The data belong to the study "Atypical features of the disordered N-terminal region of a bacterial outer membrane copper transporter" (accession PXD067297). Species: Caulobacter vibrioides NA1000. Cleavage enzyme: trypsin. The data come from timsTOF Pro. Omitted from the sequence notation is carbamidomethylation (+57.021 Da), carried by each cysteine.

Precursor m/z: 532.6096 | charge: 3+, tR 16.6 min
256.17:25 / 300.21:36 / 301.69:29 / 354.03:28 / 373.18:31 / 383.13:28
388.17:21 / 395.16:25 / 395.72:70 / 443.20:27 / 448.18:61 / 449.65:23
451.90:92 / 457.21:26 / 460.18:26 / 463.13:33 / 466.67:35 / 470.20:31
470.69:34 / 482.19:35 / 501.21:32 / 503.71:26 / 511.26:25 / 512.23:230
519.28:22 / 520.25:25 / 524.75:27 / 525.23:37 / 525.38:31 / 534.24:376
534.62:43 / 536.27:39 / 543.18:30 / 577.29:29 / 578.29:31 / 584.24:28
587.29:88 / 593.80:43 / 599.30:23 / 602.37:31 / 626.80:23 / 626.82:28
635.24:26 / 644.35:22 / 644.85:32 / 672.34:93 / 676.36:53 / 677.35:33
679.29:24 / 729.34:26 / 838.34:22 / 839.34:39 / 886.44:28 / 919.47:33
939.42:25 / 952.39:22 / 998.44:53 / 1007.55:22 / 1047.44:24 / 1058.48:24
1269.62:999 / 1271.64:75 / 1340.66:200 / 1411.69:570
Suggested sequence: AIAAPPGDATRPTSDR
Match confidence: tentative
Neutral mass: 1594.807 Da
Assignments: 1269.62 = y_12, 1411.69 = y_14, 1340.66 = y_13, 886.44 = y_8-17, 256.17 = b_3, 1058.48 = y_10-17, 626.80 = y_12-17^2